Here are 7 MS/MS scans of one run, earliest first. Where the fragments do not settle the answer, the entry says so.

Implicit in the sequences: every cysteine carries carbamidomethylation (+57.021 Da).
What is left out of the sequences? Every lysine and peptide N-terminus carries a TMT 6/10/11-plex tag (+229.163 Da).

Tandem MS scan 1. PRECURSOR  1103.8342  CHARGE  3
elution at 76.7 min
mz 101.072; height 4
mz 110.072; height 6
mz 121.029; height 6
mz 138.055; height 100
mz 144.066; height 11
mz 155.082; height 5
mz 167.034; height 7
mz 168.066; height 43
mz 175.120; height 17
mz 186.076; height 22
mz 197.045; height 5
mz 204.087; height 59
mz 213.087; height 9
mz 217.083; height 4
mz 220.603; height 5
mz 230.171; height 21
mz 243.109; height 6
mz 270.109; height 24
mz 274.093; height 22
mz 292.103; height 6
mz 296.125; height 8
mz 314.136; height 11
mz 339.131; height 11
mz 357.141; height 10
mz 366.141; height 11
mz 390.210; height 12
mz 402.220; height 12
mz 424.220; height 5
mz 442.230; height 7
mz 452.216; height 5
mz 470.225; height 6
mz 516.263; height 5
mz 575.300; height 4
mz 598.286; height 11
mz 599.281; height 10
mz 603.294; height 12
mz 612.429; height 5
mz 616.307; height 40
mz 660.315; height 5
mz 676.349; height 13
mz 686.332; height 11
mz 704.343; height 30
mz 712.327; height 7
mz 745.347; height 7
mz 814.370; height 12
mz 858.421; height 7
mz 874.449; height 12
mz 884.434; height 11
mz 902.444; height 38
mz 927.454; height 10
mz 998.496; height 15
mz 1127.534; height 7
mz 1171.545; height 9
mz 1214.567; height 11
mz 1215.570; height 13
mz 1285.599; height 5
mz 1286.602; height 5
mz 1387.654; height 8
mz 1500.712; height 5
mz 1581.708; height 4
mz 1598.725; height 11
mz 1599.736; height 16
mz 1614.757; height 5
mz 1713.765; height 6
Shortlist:
1. GDGGSTPTPGDSLQNPDTASEALS[Phospho]EPESQR	99%
Formula: C128[13C]4H211N37[15N]O59P
Calculated mass: 3308.4521 Da
Taxon: Mus musculus
Fragment ions:
mz 101.072; height 4; ion immonium Q
mz 110.072; height 6; ion ?
mz 121.029; height 6; ion ?
mz 138.055; height 100; ion ?
mz 144.066; height 11; ion ?
mz 155.082; height 5; ion ?
mz 167.034; height 7; ion ?
mz 168.066; height 43; ion ?
mz 175.120; height 17; ion y1
mz 186.076; height 22; ion ?
mz 197.045; height 5; ion ?
mz 204.087; height 59; ion ?
mz 213.087; height 9; ion ?
mz 217.083; height 4; ion ?
mz 220.603; height 5; ion ?
mz 230.171; height 21; ion cleaved tag
mz 243.109; height 6; ion ?
mz 270.109; height 24; ion int PGD
mz 274.093; height 22; ion ?
mz 292.103; height 6; ion ?
mz 296.125; height 8; ion int PDT-H2O
mz 314.136; height 11; ion int PDT
mz 339.131; height 11; ion ?
mz 357.141; height 10; ion int PGDS
mz 366.141; height 11; ion ?
mz 390.210; height 12; ion y3
mz 402.220; height 12; ion b2
mz 424.220; height 5; ion ?
mz 442.230; height 7; ion ?
mz 452.216; height 5; ion ?
mz 470.225; height 6; ion int PGDSL
mz 516.263; height 5; ion b4
mz 575.300; height 4; ion a5
mz 598.286; height 11; ion int PGDSLQ
mz 599.281; height 10; ion y5-NH3
mz 603.294; height 12; ion b5
mz 612.429; height 5; ion ?
mz 616.307; height 40; ion y5
mz 660.315; height 5; ion ?
mz 676.349; height 13; ion a6
mz 686.332; height 11; ion b6-H2O
mz 704.343; height 30; ion b6
mz 712.327; height 7; ion ?
mz 745.347; height 7; ion y6
mz 814.370; height 12; ion y7-H3PO4
mz 858.421; height 7; ion ?
mz 874.449; height 12; ion a8
mz 884.434; height 11; ion b8-H2O
mz 902.444; height 38; ion b8
mz 927.454; height 10; ion y8-H3PO4
mz 998.496; height 15; ion y9-H3PO4
mz 1127.534; height 7; ion y10-H3PO4
mz 1171.545; height 9; ion b11
mz 1214.567; height 11; ion y11-H3PO4
mz 1215.570; height 13; ion y11-H3PO4 13C
mz 1285.599; height 5; ion y12-H3PO4
mz 1286.602; height 5; ion y12-H3PO4 13C
mz 1387.654; height 8; ion ?
mz 1500.712; height 5; ion ?
mz 1581.708; height 4; ion ?
mz 1598.725; height 11; ion y15-H3PO4
mz 1599.736; height 16; ion y15-H3PO4 13C
mz 1614.757; height 5; ion ?
mz 1713.765; height 6; ion ?

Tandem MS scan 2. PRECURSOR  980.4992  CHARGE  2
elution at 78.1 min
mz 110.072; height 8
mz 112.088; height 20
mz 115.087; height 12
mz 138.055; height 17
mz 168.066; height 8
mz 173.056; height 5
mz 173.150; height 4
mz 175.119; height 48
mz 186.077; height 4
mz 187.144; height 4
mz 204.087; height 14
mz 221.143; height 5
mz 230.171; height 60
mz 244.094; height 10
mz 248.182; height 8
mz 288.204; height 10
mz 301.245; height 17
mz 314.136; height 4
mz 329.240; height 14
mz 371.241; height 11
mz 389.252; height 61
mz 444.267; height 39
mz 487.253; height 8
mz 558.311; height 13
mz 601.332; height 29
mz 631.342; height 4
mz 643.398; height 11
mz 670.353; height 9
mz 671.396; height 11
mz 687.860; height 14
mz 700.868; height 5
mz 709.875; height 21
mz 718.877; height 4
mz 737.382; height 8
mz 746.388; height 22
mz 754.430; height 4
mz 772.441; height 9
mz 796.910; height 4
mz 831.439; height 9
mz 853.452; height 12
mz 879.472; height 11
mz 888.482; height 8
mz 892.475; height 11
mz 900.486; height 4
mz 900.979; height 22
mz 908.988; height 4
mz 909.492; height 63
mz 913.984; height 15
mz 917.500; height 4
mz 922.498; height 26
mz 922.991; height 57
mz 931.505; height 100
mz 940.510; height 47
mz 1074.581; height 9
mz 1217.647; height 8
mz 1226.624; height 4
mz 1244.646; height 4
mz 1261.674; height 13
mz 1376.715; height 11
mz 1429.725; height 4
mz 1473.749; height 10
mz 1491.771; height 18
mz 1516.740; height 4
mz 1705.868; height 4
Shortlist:
1. VDNLTYRTS[Phospho]PDTLR	95%
Formula: C78[13C]4H136N22[15N]O30P
Calculated mass: 1958.9666 Da
Taxon: Mus musculus
Fragment ions:
mz 110.072; height 8; ion ?
mz 112.088; height 20; ion immonium R-NH3
mz 115.087; height 12; ion ?
mz 138.055; height 17; ion ?
mz 168.066; height 8; ion ?
mz 173.056; height 5; ion ?
mz 173.150; height 4; ion ?
mz 175.119; height 48; ion y1
mz 186.077; height 4; ion ?
mz 187.144; height 4; ion ?
mz 204.087; height 14; ion ?
mz 221.143; height 5; ion ?
mz 230.171; height 60; ion cleaved tag
mz 244.094; height 10; ion ?
mz 248.182; height 8; ion ?
mz 288.204; height 10; ion y2
mz 301.245; height 17; ion a1
mz 314.136; height 4; ion int PDT
mz 329.240; height 14; ion b1
mz 371.241; height 11; ion y3-H2O
mz 389.252; height 61; ion y3
mz 444.267; height 39; ion b2
mz 487.253; height 8; ion y4-NH3
mz 558.311; height 13; ion b3
mz 601.332; height 29; ion y5
mz 631.342; height 4; ion b9-H3PO4++
mz 643.398; height 11; ion a4
mz 670.353; height 9; ion y6-H3PO4
mz 671.396; height 11; ion b4
mz 687.860; height 14; ion ?
mz 700.868; height 5; ion ?
mz 709.875; height 21; ion y12-H3PO4++
mz 718.877; height 4; ion ?
mz 737.382; height 8; ion b11-H3PO4++
mz 746.388; height 22; ion ?
mz 754.430; height 4; ion b5-H2O
mz 772.441; height 9; ion b5
mz 796.910; height 4; ion ?
mz 831.439; height 9; ion ?
mz 853.452; height 12; ion ?
mz 879.472; height 11; ion ?
mz 888.482; height 8; ion ?
mz 892.475; height 11; ion ?
mz 900.486; height 4; ion ?
mz 900.979; height 22; ion ?
mz 908.988; height 4; ion ?
mz 909.492; height 63; ion ?
mz 913.984; height 15; ion ?
mz 917.500; height 4; ion b6-H2O
mz 922.498; height 26; ion ?
mz 922.991; height 57; ion ?
mz 931.505; height 100; ion precursor-H3PO4++
mz 940.510; height 47; ion ?
mz 1074.581; height 9; ion b7-NH3
mz 1217.647; height 8; ion ?
mz 1226.624; height 4; ion ?
mz 1244.646; height 4; ion ?
mz 1261.674; height 13; ion b9-H3PO4
mz 1376.715; height 11; ion ?
mz 1429.725; height 4; ion ?
mz 1473.749; height 10; ion b11-H3PO4
mz 1491.771; height 18; ion ?
mz 1516.740; height 4; ion ?
mz 1705.868; height 4; ion ?

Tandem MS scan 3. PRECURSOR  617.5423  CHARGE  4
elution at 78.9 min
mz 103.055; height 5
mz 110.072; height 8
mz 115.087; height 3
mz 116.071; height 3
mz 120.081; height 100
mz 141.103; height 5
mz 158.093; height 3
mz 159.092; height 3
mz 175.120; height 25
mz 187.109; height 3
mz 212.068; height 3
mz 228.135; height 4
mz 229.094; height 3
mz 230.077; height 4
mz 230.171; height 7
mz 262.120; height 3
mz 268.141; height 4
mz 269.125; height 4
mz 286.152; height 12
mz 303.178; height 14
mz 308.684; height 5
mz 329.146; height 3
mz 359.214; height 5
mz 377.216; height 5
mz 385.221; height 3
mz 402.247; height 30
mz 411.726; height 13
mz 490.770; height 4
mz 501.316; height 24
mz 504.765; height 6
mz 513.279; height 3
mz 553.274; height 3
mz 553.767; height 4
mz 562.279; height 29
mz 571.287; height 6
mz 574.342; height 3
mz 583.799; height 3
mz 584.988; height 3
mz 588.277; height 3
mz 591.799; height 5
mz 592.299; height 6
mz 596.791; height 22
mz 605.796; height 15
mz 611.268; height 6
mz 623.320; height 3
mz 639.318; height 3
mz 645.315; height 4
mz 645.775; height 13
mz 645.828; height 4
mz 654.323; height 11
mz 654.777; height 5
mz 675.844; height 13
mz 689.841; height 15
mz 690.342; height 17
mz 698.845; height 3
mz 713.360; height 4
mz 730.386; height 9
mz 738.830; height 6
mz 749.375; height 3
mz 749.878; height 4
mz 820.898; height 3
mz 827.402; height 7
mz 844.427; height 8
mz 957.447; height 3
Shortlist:
1. ETRHS[Phospho]WDSPAFNNDVVQR	98%
Formula: C100[13C]4H157N31[15N]O36P
Calculated mass: 2466.1280 Da
Taxon: Mus musculus
Fragment ions:
mz 103.055; height 5; ion ?
mz 110.072; height 8; ion immonium H
mz 115.087; height 3; ion ?
mz 116.071; height 3; ion ?
mz 120.081; height 100; ion immonium F
mz 141.103; height 5; ion ?
mz 158.093; height 3; ion y1-NH3
mz 159.092; height 3; ion immonium W
mz 175.120; height 25; ion y1
mz 187.109; height 3; ion ?
mz 212.068; height 3; ion ?
mz 228.135; height 4; ion int VQ
mz 229.094; height 3; ion int NN
mz 230.077; height 4; ion int ND
mz 230.171; height 7; ion cleaved tag
mz 262.120; height 3; ion int FN
mz 268.141; height 4; ion ?
mz 269.125; height 4; ion ?
mz 286.152; height 12; ion y2-NH3
mz 303.178; height 14; ion y2
mz 308.684; height 5; ion b3++
mz 329.146; height 3; ion int NDV
mz 359.214; height 5; ion b1
mz 377.216; height 5; ion b4++
mz 385.221; height 3; ion y3-NH3
mz 402.247; height 30; ion y3
mz 411.726; height 13; ion b5-H3PO4++
mz 490.770; height 4; ion ?
mz 501.316; height 24; ion y4
mz 504.765; height 6; ion b6-H3PO4++
mz 513.279; height 3; ion ?
mz 553.274; height 3; ion ?
mz 553.767; height 4; ion ?
mz 562.279; height 29; ion b7-H3PO4++
mz 571.287; height 6; ion y10-H2O++
mz 574.342; height 3; ion ?
mz 583.799; height 3; ion ?
mz 584.988; height 3; ion ?
mz 588.277; height 3; ion ?
mz 591.799; height 5; ion ?
mz 592.299; height 6; ion ?
mz 596.791; height 22; ion ?
mz 605.796; height 15; ion b8-H3PO4++
mz 611.268; height 6; ion b7++
mz 623.320; height 3; ion ?
mz 639.318; height 3; ion ?
mz 645.315; height 4; ion ?
mz 645.775; height 13; ion b8-H2O++
mz 645.828; height 4; ion ?
mz 654.323; height 11; ion b9-H3PO4++
mz 654.777; height 5; ion ?
mz 675.844; height 13; ion ?
mz 689.841; height 15; ion b10-H3PO4++
mz 690.342; height 17; ion b10-H3PO4++ 13C
mz 698.845; height 3; ion ?
mz 713.360; height 4; ion y6-NH3
mz 730.386; height 9; ion y6
mz 738.830; height 6; ion b10++
mz 749.375; height 3; ion ?
mz 749.878; height 4; ion ?
mz 820.898; height 3; ion ?
mz 827.402; height 7; ion y7-NH3
mz 844.427; height 8; ion y7
mz 957.447; height 3; ion ?

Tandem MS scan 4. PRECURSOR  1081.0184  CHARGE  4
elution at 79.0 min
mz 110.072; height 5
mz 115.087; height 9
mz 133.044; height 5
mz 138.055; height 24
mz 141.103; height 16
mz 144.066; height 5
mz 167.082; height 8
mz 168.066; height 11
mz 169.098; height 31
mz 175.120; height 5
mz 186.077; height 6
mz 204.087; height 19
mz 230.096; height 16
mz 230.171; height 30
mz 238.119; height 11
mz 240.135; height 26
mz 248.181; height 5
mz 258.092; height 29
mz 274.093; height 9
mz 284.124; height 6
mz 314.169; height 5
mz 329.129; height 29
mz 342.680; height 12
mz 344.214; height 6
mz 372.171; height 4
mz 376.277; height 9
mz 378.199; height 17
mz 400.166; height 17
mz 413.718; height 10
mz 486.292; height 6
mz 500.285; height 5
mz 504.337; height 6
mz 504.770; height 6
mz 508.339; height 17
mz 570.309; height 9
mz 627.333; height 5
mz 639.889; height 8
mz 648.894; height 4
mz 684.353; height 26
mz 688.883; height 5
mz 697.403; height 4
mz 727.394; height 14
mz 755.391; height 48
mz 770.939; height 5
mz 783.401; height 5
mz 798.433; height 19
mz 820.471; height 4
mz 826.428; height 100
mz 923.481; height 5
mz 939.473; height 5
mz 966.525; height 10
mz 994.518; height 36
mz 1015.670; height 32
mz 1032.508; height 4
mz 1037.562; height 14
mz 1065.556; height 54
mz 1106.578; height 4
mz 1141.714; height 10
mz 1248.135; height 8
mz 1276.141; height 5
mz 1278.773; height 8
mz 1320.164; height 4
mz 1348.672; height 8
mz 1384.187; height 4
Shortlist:
1. GGPEGGAAPAAPCAAGSGPADTEM[Oxidation]EEVFDHGS[Phospho]PGKQK	90%
Formula: C171[13C]12H286N46[15N]3O65PS2
Calculated mass: 4320.0073 Da
Taxon: Mus musculus
Fragment ions:
mz 110.072; height 5; ion immonium H
mz 115.087; height 9; ion ?
mz 133.044; height 5; ion immonium C(cam)
mz 138.055; height 24; ion ?
mz 141.103; height 16; ion int AP-CO
mz 144.066; height 5; ion ?
mz 167.082; height 8; ion ?
mz 168.066; height 11; ion ?
mz 169.098; height 31; ion int AP
mz 175.120; height 5; ion ?
mz 186.077; height 6; ion ?
mz 204.087; height 19; ion ?
mz 230.096; height 16; ion int PC-CO
mz 230.171; height 30; ion cleaved tag
mz 238.119; height 11; ion ?
mz 240.135; height 26; ion int AAP
mz 248.181; height 5; ion ?
mz 258.092; height 29; ion int PC
mz 274.093; height 9; ion ?
mz 284.124; height 6; ion int GPE
mz 314.169; height 5; ion ?
mz 329.129; height 29; ion int APC
mz 342.680; height 12; ion ?
mz 344.214; height 6; ion b2
mz 372.171; height 4; ion ?
mz 376.277; height 9; ion y1
mz 378.199; height 17; ion ?
mz 400.166; height 17; ion int AAPC
mz 413.718; height 10; ion ?
mz 486.292; height 6; ion ?
mz 500.285; height 5; ion ?
mz 504.337; height 6; ion y2
mz 504.770; height 6; ion ?
mz 508.339; height 17; ion y5++
mz 570.309; height 9; ion b4
mz 627.333; height 5; ion b5
mz 639.889; height 8; ion y8-H3PO4++
mz 648.894; height 4; ion ?
mz 684.353; height 26; ion b6
mz 688.883; height 5; ion y8++
mz 697.403; height 4; ion y9-H3PO4++
mz 727.394; height 14; ion a7
mz 755.391; height 48; ion b7
mz 770.939; height 5; ion y10-H3PO4++
mz 783.401; height 5; ion ?
mz 798.433; height 19; ion a8
mz 820.471; height 4; ion y11-H3PO4++
mz 826.428; height 100; ion b8
mz 923.481; height 5; ion b9
mz 939.473; height 5; ion ?
mz 966.525; height 10; ion a10
mz 994.518; height 36; ion b10
mz 1015.670; height 32; ion y5
mz 1032.508; height 4; ion ?
mz 1037.562; height 14; ion a11
mz 1065.556; height 54; ion b11
mz 1106.578; height 4; ion ?
mz 1141.714; height 10; ion y7-H3PO4
mz 1248.135; height 8; ion ?
mz 1276.141; height 5; ion ?
mz 1278.773; height 8; ion y8-H3PO4
mz 1320.164; height 4; ion ?
mz 1348.672; height 8; ion ?
mz 1384.187; height 4; ion ?

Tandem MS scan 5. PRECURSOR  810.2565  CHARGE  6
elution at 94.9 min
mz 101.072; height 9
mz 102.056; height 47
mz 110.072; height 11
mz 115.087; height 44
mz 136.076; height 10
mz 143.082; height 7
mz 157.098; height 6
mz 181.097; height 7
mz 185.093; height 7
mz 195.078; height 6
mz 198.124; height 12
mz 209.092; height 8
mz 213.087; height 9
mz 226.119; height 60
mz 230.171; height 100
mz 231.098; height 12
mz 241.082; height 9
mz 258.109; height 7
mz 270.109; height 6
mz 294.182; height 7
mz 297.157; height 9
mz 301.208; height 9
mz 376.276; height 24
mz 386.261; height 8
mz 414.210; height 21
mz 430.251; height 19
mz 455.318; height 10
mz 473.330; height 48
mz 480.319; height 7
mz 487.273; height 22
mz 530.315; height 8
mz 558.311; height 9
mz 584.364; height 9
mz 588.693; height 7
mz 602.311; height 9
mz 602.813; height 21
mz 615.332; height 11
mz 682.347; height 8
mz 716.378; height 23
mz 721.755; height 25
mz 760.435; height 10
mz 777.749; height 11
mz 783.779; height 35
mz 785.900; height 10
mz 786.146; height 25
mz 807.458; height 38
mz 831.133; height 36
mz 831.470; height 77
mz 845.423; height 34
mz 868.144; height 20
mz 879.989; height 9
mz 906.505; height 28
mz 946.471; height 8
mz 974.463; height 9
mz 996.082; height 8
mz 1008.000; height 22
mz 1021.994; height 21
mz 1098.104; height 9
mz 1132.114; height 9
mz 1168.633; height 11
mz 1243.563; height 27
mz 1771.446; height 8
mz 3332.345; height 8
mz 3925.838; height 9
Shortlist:
1. AEGAGTEEEGT[Phospho]PKESEPQAAADATEVKESTEEKPK	90%
2. AEGAGTEEEGTPKES[Phospho]EPQAAADATEVKESTEEKPK	5%
Formula: C189[13C]20H341N45[15N]5O78P
Calculated mass: 4855.4514 Da
Taxon: Mus musculus
Fragment ions, assuming the first:
mz 101.072; height 9; ion immonium Q
mz 102.056; height 47; ion immonium E
mz 110.072; height 11; ion ?
mz 115.087; height 44; ion ?
mz 136.076; height 10; ion ?
mz 143.082; height 7; ion ?
mz 157.098; height 6; ion ?
mz 181.097; height 7; ion ?
mz 185.093; height 7; ion ?
mz 195.078; height 6; ion ?
mz 198.124; height 12; ion ?
mz 209.092; height 8; ion ?
mz 213.087; height 9; ion ?
mz 226.119; height 60; ion ?
mz 230.171; height 100; ion cleaved tag
mz 231.098; height 12; ion ?
mz 241.082; height 9; ion ?
mz 258.109; height 7; ion int EGA
mz 270.109; height 6; ion ?
mz 294.182; height 7; ion ?
mz 297.157; height 9; ion int PQA
mz 301.208; height 9; ion b1
mz 376.276; height 24; ion y1
mz 386.261; height 8; ion ?
mz 414.210; height 21; ion ?
mz 430.251; height 19; ion b2
mz 455.318; height 10; ion y2-H2O
mz 473.330; height 48; ion y2
mz 480.319; height 7; ion y4++
mz 487.273; height 22; ion b3
mz 530.315; height 8; ion a4
mz 558.311; height 9; ion b4
mz 584.364; height 9; ion int PKE
mz 588.693; height 7; ion ?
mz 602.311; height 9; ion ?
mz 602.813; height 21; ion ?
mz 615.332; height 11; ion b5
mz 682.347; height 8; ion ?
mz 716.378; height 23; ion b6
mz 721.755; height 25; ion y13+++
mz 760.435; height 10; ion ?
mz 777.749; height 11; ion ?
mz 783.779; height 35; ion y15+++
mz 785.900; height 10; ion ?
mz 786.146; height 25; ion ?
mz 807.458; height 38; ion y16+++
mz 831.133; height 36; ion y17+++
mz 831.470; height 77; ion y17+++ 13C
mz 845.423; height 34; ion b7
mz 868.144; height 20; ion ?
mz 879.989; height 9; ion ?
mz 906.505; height 28; ion ?
mz 946.471; height 8; ion a8
mz 974.463; height 9; ion b8
mz 996.082; height 8; ion y11++
mz 1008.000; height 22; ion ?
mz 1021.994; height 21; ion b16-H3PO4++
mz 1098.104; height 9; ion ?
mz 1132.114; height 9; ion ?
mz 1168.633; height 11; ion ?
mz 1243.563; height 27; ion b11-H3PO4
mz 1771.446; height 8; ion ?
mz 3332.345; height 8; ion ?
mz 3925.838; height 9; ion ?

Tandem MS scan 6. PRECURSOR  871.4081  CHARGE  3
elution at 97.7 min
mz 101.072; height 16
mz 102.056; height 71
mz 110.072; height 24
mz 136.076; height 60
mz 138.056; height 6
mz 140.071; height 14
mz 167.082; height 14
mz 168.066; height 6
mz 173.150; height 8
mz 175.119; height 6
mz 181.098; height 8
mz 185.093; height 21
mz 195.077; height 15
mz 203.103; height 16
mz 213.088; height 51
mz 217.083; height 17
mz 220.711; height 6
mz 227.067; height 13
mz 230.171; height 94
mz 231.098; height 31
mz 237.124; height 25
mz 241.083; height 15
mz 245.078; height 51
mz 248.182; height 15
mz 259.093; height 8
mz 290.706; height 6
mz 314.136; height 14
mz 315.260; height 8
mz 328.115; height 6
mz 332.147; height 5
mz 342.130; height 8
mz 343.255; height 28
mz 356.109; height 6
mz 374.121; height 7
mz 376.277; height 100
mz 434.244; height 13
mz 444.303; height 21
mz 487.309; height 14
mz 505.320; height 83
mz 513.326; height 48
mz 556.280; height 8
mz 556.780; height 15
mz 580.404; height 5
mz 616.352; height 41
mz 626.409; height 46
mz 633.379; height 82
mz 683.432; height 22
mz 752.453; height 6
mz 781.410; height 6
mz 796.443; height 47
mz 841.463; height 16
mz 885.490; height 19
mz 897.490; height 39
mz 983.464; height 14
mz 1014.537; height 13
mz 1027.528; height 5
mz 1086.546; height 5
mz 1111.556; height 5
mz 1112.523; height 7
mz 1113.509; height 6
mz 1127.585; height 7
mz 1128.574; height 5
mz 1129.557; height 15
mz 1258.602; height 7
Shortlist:
1. LTS[Phospho]IGSDEDEETETYQEK	98%
Formula: C101[13C]8H173N22[15N]2O47P
Calculated mass: 2611.1832 Da
Fragment ions:
mz 101.072; height 16; ion immonium Q
mz 102.056; height 71; ion immonium E
mz 110.072; height 24; ion ?
mz 136.076; height 60; ion immonium Y
mz 138.056; height 6; ion ?
mz 140.071; height 14; ion ?
mz 167.082; height 14; ion ?
mz 168.066; height 6; ion ?
mz 173.150; height 8; ion ?
mz 175.119; height 6; ion ?
mz 181.098; height 8; ion ?
mz 185.093; height 21; ion ?
mz 195.077; height 15; ion ?
mz 203.103; height 16; ion int ET-CO
mz 213.088; height 51; ion int ET-H2O
mz 217.083; height 17; ion int DE-CO
mz 220.711; height 6; ion ?
mz 227.067; height 13; ion int DE-H2O
mz 230.171; height 94; ion cleaved tag
mz 231.098; height 31; ion int ET
mz 237.124; height 25; ion ?
mz 241.083; height 15; ion int EE-H2O
mz 245.078; height 51; ion int DE
mz 248.182; height 15; ion ?
mz 259.093; height 8; ion int EE
mz 290.706; height 6; ion ?
mz 314.136; height 14; ion int TET-H2O
mz 315.260; height 8; ion a1
mz 328.115; height 6; ion ?
mz 332.147; height 5; ion int TET
mz 342.130; height 8; ion ?
mz 343.255; height 28; ion b1
mz 356.109; height 6; ion int EDE-H2O
mz 374.121; height 7; ion int EDE
mz 376.277; height 100; ion y1
mz 434.244; height 13; ion ?
mz 444.303; height 21; ion b2
mz 487.309; height 14; ion y2-H2O
mz 505.320; height 83; ion y2
mz 513.326; height 48; ion b3-H3PO4
mz 556.280; height 8; ion ?
mz 556.780; height 15; ion ?
mz 580.404; height 5; ion ?
mz 616.352; height 41; ion y3-NH3
mz 626.409; height 46; ion b4-H3PO4
mz 633.379; height 82; ion y3
mz 683.432; height 22; ion b5-H3PO4
mz 752.453; height 6; ion ?
mz 781.410; height 6; ion b5
mz 796.443; height 47; ion y4
mz 841.463; height 16; ion ?
mz 885.490; height 19; ion b7-H3PO4
mz 897.490; height 39; ion y5
mz 983.464; height 14; ion b7
mz 1014.537; height 13; ion b8-H3PO4
mz 1027.528; height 5; ion ?
mz 1086.546; height 5; ion ?
mz 1111.556; height 5; ion ?
mz 1112.523; height 7; ion ?
mz 1113.509; height 6; ion ?
mz 1127.585; height 7; ion y7
mz 1128.574; height 5; ion ?
mz 1129.557; height 15; ion b9-H3PO4
mz 1258.602; height 7; ion b10-H3PO4

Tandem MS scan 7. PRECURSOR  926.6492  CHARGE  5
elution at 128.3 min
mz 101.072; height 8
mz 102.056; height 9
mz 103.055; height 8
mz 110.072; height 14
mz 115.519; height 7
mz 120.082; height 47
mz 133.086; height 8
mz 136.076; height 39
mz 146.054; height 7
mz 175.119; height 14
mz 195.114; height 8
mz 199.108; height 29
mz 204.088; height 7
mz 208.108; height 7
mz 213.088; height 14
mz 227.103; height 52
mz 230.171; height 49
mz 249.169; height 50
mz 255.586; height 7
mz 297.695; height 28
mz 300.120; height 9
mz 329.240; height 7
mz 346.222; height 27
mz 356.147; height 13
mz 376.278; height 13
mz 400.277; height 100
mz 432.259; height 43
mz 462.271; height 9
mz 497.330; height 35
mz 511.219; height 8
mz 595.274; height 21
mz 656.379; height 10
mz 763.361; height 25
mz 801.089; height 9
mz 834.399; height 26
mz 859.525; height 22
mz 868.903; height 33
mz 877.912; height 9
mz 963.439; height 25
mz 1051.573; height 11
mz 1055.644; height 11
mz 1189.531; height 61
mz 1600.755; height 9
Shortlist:
1. VAPPPPALT[Phospho]PDSQTVDSSCKT[Phospho]PEVSFLPEEASEDTGVR	25%
2. VAPPPPALT[Phospho]PDSQTVDSSCKTPEVS[Phospho]FLPEEASEDTGVR	15%
3. VAPPPPALT[Phospho]PDSQTVDS[Phospho]SCKTPEVSFLPEEASEDTGVR	10%
4. VAPPPPALT[Phospho]PDSQTVDSS[Phospho]CKTPEVSFLPEEASEDTGVR	10%
Fragment ions, assuming the first:
mz 101.072; height 8; ion immonium Q
mz 102.056; height 9; ion immonium E
mz 103.055; height 8; ion ?
mz 110.072; height 14; ion ?
mz 115.519; height 7; ion ?
mz 120.082; height 47; ion immonium F
mz 133.086; height 8; ion ?
mz 136.076; height 39; ion ?
mz 146.054; height 7; ion ?
mz 175.119; height 14; ion y1
mz 195.114; height 8; ion int PP
mz 199.108; height 29; ion int PE-CO
mz 204.088; height 7; ion ?
mz 208.108; height 7; ion ?
mz 213.088; height 14; ion int PD
mz 227.103; height 52; ion int PE
mz 230.171; height 49; ion cleaved tag
mz 249.169; height 50; ion ?
mz 255.586; height 7; ion ?
mz 297.695; height 28; ion ?
mz 300.120; height 9; ion int PDS
mz 329.240; height 7; ion b1
mz 346.222; height 27; ion ?
mz 356.147; height 13; ion int PEE
mz 376.278; height 13; ion ?
mz 400.277; height 100; ion b2
mz 432.259; height 43; ion y4
mz 462.271; height 9; ion ?
mz 497.330; height 35; ion b3
mz 511.219; height 8; ion ?
mz 595.274; height 21; ion y11++
mz 656.379; height 10; ion ?
mz 763.361; height 25; ion y7
mz 801.089; height 9; ion ?
mz 834.399; height 26; ion y8
mz 859.525; height 22; ion b7
mz 868.903; height 33; ion ?
mz 877.912; height 9; ion ?
mz 963.439; height 25; ion y9
mz 1051.573; height 11; ion ?
mz 1055.644; height 11; ion b9-H3PO4
mz 1189.531; height 61; ion y11
mz 1600.755; height 9; ion ?

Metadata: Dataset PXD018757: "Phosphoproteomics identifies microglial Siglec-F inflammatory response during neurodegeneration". This one is from Mus musculus. Phosphoproteomics of mouse models of neurodegeneration (CK-p25, 5XFAD, Tau P301S) in hippocampus and cortex, compared with wild-type or control mice. TMT-multiplexed peptides were enriched for phosphotyrosine, MAPK/CDK substrate motifs or global phosphopeptides. Sample details: method: TMT labelled, phosphopeptide enrichment, LC-MS/MS. Proteolysis was carried out with trypsin. Fragmentation method: HCD.